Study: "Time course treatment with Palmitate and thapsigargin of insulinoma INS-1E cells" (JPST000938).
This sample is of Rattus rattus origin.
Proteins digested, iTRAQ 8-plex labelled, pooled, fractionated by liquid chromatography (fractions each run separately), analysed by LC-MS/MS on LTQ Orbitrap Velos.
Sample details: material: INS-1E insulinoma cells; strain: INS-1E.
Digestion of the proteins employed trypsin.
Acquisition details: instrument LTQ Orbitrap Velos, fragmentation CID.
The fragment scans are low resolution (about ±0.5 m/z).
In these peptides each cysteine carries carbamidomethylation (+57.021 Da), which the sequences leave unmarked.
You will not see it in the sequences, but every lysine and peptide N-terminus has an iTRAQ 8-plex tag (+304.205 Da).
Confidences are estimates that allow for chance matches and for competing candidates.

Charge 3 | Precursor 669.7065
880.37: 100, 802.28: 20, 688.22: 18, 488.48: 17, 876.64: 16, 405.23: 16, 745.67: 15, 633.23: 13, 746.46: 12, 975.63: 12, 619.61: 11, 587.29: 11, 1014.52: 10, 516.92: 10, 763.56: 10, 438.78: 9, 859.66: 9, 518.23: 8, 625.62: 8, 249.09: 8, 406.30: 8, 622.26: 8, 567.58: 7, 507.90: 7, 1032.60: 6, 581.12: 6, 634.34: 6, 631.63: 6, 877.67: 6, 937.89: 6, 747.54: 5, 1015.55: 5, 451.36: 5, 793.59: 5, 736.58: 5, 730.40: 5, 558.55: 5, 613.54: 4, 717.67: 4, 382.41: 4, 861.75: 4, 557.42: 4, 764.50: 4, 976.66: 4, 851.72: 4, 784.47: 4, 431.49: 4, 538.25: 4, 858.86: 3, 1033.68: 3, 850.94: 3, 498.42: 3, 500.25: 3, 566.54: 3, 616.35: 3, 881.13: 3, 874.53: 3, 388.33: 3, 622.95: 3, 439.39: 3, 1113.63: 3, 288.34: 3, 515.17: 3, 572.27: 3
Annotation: 249.09 (y2 +DD); 405.23 (y3 +R); 518.23 (y4 +L); 633.23 (y5 +D); 874.53 (y7 +QI); 488.48 (y8(2+) +T); 566.54 (y10(2+) +VG); 763.56 (b4); 876.64 (b5 +L); 438.78 (b5(2+)); 567.58 (b8(2+) +VGT); 688.22 (b10(2+) +QI); 745.67 (b11(2+) +D); 802.28 (b12(2+) +L); 880.37 (b13(2+) +R); 500.25 (y4-H2O); 616.35 (y5-NH3); 516.92 (y9(2+) or b7(2+)); 975.63 (b6 or y8); 1014.52 (y9-H2O or b7-H2O); 634.34 (y5 iso1); 764.50 (b4 iso1); 877.67 (b5 iso1)
Top candidate: TPFLLVGTQIDLRDD
Confidence in the match: 0.99
Formula: C83[13C]7H147N22[15N]O28
Monoisotopic mass: 2006.0991 Da
Precursor error: -0.7 ppm
Intensity explained: 60%
Backbone bonds with an ion: 8 of 14
Protein: Cell division control protein 42 homolog (Cdc42, Q8CFN2)
Location: 108-122
Neutral mass: 2006.098 Da
Order not shown by the fragments: T1-L4, V6-G7, Q9-I10